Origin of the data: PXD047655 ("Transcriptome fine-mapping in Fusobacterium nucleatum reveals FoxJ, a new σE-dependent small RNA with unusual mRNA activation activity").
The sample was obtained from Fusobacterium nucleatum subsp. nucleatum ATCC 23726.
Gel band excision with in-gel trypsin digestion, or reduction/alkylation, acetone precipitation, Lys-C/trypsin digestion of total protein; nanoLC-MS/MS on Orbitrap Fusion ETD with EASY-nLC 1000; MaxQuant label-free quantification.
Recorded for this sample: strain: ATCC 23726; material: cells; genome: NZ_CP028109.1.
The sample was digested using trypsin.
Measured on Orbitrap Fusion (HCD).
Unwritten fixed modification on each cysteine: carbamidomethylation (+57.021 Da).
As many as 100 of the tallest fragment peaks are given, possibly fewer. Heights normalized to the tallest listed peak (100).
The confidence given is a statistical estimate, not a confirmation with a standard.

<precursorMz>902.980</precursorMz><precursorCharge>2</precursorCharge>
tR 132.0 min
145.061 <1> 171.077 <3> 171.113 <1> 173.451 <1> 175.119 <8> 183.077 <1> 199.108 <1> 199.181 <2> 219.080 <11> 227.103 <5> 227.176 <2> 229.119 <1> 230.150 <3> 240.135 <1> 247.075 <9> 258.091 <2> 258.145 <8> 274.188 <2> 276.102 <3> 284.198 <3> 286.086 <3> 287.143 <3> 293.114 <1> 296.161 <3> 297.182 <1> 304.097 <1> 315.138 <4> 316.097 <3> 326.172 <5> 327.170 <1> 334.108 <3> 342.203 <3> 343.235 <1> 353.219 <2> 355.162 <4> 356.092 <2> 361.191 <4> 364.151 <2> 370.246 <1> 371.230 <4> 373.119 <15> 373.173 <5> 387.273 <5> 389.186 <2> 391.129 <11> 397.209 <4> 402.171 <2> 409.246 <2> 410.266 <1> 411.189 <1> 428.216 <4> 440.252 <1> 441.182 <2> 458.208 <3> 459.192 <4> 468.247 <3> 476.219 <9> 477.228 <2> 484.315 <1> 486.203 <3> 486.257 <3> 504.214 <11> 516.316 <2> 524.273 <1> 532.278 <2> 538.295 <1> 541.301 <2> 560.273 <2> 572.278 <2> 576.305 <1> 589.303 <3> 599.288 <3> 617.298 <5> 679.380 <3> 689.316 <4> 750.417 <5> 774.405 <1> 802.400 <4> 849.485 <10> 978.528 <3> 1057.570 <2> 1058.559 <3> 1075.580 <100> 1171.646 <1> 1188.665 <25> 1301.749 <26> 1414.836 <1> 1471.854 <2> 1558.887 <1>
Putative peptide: DMSGILLPEVAYELVR 0.99
Mods: none; Matched intensity: 80%; Bond coverage: 14 of 15; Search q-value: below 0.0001; Protein match: HMGL-like protein (oadA, D5RB19); Protein's organism: Fusobacterium nucleatum; Neutral mass: 1803.945 Da; Residues whose order the peaks leave open: D1-M2
Assignments:
1075.580	y9
1301.749	y11
1188.665	y10
373.119	b4-H2O
504.214	b5
219.080	a2
391.129	b4
849.485	y7
247.075	b2
476.219	a5
258.145	int(SGI)
175.119	y1
387.273	y3
326.172	int(PEV)
750.417	y6
617.298	b6
227.103	int(PE)
371.230	int(SGIL)
689.316	int(PEVAYE)
397.209	int(PEVA)
589.303	a6
342.203	int(ELV)
316.097	b3-H2O
1058.559	y9-NH3
599.288	b6-H2O
679.380	y5
486.203	b5-H2O
284.198	int(GIL)
978.528	y8
334.108	b3
276.102	int(MSG)
389.186	int(MSGI)
560.273	int(PEVAY)
227.176	int(IL)
258.091	int(MSG-H2O)
199.181	int(IL-CO)
364.151	int(AYE)
516.316	y4
274.188	y2
1471.854	y13
1057.570	y9-H2O
199.108	int(PE-CO)
171.113	int(GI)
240.135	int(SGI-H2O)
1414.836	y12
538.295	y9++
1558.887	y14
229.119	int(EV)
145.061	int(SG)
293.114	int(YE)
370.246	y3-NH3
1171.646	y10-NH3